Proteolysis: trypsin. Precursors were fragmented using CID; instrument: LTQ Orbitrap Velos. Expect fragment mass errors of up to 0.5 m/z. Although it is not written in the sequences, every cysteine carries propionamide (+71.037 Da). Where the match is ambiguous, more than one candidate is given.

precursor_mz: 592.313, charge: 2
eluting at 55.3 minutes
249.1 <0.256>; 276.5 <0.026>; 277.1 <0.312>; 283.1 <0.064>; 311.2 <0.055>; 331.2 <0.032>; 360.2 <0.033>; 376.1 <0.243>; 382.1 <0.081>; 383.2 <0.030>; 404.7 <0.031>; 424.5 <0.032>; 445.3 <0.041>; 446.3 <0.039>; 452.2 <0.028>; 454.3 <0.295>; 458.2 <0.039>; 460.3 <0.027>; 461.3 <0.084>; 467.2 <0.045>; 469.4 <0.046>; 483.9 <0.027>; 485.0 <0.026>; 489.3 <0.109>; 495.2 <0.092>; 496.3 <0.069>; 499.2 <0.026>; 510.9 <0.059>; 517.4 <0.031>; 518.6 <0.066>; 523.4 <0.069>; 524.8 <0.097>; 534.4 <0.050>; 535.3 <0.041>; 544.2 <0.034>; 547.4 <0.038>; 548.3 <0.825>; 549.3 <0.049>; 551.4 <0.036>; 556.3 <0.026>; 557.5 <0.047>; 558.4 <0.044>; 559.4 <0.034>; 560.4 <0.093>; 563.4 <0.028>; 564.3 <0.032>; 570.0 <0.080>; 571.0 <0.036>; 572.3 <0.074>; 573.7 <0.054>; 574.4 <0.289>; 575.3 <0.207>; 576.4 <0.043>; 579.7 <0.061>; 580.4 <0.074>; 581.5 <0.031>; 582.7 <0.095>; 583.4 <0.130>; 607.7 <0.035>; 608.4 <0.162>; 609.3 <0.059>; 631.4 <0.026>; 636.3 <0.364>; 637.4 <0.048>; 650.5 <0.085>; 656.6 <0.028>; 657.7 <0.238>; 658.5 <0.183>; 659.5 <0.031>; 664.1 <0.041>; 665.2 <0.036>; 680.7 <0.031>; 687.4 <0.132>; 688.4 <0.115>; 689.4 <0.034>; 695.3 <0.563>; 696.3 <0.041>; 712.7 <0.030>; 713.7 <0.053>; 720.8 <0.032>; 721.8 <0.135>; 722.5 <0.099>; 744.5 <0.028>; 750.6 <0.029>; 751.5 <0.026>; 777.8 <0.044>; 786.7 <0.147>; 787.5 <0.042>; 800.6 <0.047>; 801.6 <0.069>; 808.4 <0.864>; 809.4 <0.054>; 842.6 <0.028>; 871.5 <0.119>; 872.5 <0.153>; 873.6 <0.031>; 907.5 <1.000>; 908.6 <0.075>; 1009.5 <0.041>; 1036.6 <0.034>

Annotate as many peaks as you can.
[(249.1, "a(2)"), (277.1, "b(2)"), (376.1, "b(3)"), (454.3, "y(7)^2+"), (489.3, "b(4)"), (548.3, "y(4)"), (549.3, "y(4) isotope"), (583.4, "p-H2O^2+"), (608.4, "a(5)"), (636.3, "b(5)"), (637.4, "b(5) isotope"), (695.3, "y(5)"), (696.3, "y(5) isotope"), (808.4, "y(6)"), (809.4, "y(6) isotope"), (907.5, "y(7)"), (908.6, "y(7) isotope"), (1009.5, "b(8)")]

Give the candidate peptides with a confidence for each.
YLVLM[Oxidation]PFER (confidence 0.99)

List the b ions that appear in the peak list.
b2, b3, b4, b5 and b8.

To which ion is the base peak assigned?
Peak at m/z 907.5, assigned y(7): the last 7 residues (VLMPFER), charge 1+.